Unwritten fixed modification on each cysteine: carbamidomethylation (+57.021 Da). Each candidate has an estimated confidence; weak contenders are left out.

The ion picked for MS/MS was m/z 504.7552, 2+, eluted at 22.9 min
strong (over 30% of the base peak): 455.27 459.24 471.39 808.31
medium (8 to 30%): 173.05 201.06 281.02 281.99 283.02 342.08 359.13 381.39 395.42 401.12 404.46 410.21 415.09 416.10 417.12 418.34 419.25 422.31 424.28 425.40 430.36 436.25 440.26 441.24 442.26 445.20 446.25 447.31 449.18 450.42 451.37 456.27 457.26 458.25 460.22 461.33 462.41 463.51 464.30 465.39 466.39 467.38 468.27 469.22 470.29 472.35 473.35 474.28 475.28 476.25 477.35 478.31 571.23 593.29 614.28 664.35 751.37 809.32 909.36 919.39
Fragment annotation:
446.25,y4
593.29,y5 +M(+15.99)
664.35,y6 +A
751.37,y7 +S
808.31,y8 +G
909.36,y9 +T
455.27,y9(2+)
201.06,b2 +VT
416.10,b5 +GSA
173.05,a2
447.31,y4 13C
809.32,y8 13C
Sequence: VTGSAM(+15.99)AVEK (prob. 99%)
Molecular formula: C41H73N11O16S | Calculated mass: 1007.4957 Da | Precursor error: +0.1 ppm | Share of listed intensity explained: 29% | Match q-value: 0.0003

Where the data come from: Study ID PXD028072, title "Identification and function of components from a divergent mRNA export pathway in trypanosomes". The sample analysed here came from Trypanosoma cruzi Dm28c. The sample: strain: Dm28c; genotype: wild type. The enzyme used for digestion was trypsin. Source instrument: LTQ Orbitrap XL ETD. Fragment tolerance: 0.5 m/z.